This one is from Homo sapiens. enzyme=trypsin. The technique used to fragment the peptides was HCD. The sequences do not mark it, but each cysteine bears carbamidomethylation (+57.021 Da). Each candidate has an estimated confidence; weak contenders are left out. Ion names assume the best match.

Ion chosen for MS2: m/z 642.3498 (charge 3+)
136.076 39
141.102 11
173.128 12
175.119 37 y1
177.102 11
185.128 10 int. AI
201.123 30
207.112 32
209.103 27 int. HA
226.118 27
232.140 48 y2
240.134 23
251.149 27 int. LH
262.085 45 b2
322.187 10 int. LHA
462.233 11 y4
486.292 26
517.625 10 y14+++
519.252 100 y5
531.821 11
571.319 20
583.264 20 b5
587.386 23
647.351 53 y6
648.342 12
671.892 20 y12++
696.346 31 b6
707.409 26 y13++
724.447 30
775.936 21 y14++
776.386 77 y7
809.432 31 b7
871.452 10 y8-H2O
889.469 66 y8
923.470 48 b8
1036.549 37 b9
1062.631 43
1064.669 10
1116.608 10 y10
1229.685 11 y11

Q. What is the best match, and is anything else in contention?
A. TCLHAILNILEKGTEGR [0.99]